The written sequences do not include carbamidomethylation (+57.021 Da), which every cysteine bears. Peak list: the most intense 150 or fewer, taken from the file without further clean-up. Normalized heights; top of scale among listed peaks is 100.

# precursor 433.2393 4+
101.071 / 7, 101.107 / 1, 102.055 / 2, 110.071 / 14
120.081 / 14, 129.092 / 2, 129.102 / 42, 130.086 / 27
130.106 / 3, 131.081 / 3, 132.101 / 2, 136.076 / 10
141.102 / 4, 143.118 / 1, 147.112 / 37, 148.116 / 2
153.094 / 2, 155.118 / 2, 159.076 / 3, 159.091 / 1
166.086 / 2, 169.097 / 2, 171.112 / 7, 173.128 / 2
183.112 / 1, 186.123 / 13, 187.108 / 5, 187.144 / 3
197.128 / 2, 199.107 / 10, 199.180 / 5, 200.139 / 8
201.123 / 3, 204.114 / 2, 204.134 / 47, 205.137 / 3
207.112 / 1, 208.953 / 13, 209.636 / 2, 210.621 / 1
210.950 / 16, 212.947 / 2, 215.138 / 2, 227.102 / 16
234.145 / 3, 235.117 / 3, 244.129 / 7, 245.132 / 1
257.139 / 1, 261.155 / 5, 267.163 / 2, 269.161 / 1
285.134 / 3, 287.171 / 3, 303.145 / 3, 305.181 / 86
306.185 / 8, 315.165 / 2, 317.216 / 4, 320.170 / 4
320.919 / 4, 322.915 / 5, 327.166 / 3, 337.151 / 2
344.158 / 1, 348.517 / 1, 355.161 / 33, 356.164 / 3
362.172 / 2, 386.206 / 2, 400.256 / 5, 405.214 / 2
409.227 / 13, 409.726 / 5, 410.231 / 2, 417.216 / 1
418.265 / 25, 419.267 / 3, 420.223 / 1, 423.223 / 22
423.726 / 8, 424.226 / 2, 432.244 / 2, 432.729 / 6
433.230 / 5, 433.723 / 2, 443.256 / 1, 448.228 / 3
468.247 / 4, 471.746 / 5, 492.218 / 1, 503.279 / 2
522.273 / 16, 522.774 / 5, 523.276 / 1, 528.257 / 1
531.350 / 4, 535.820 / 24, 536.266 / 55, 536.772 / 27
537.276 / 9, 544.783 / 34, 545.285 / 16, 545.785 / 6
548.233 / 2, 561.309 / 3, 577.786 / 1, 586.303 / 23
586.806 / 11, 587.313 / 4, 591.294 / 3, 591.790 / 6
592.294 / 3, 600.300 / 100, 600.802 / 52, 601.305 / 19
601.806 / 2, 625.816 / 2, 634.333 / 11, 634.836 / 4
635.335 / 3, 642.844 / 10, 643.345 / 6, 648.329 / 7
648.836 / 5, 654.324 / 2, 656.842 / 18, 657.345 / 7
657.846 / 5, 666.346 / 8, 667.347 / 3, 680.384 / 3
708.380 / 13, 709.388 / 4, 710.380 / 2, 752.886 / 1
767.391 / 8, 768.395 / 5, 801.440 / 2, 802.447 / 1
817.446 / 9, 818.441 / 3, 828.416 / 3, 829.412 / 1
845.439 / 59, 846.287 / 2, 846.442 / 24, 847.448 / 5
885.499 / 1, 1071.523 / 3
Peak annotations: 101.07 immonium Q, 101.11 immonium K, 102.06 immonium E, 110.07 immonium H, 120.08 immonium F, 129.10 y1-H2O, 130.09 y1-NH3, 130.11 y1-H2O 13C, 131.08 int. TG-CO, 136.08 immonium Y, 147.11 y1, 148.12 y1 13C, 153.09 y3 2+, 159.08 int. TG, 186.12 y2-H2O, 187.11 y2-NH3, 187.14 int. IT-CO, 197.13 int. IT-H2O, 199.11 int. PE-CO, 201.12 y4-NH3 2+, 204.13 y2, 205.14 y2 13C, 209.64 y4 2+, 215.14 int. IT, 227.10 int. PE, 235.12 int. HP, 257.14 int. FH-CO, 285.13 int. FH, 287.17 y3-H2O, 303.15 b2-NH3, 305.18 y3, 306.19 y3 13C, 320.17 b2, 337.15 int. PEQ-H2O, 355.16 int. PEQ, 356.16 int. PEQ 13C, 400.26 y4-H2O, 418.27 y4, 419.27 y4 13C, 423.22 b6 2+, 423.73 b6 2+ 13C, 424.23 b6 2+ 13C2, 443.26 y8 2+, 448.23 b3, 468.25 int. PEQL, 471.75 b7 2+, 492.22 int. HPEQ, 531.35 y5, 536.27 b8 2+, 536.77 b8 2+ 13C, 537.28 b8 2+ 13C2, 561.31 b4, 591.29 b9-H2O 2+, 591.79 b9-NH3 2+, 592.29 b9-NH3 2+ 13C, 600.30 b9 2+, 600.80 b9 2+ 13C, 601.31 b9 2+ 13C2, 601.81 b9 2+ 13C3, 648.33 b10-NH3 2+, 648.84 b10-NH3 2+ 13C, 656.84 b10 2+, 657.35 b10 2+ 13C, 657.85 b10 2+ 13C2, 680.38 a5, 708.38 b5, 709.39 b5 13C, 817.45 a6, 828.42 b6-NH3, 829.41 b6-NH3 13C, 845.44 b6, 846.44 b6 13C, 847.45 b6 13C2, 885.50 y8
Candidate sequences:
* YRQLFHPEQLITGK (80%)
* YRQIFHPEQLITGK (15%)
Mass alone cannot separate the I and L versions.
Observed mass: 1728.928 Da

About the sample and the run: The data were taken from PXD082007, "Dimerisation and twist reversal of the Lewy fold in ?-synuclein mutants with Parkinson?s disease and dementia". Material from Homo sapiens was analysed. Recorded for this sample: material: brain; extract: sarkosyl-insoluble fraction; method: label-free LC-MS/MS, Q Exactive Plus. Digested with trypsin. The data were collected using HCD fragmentation.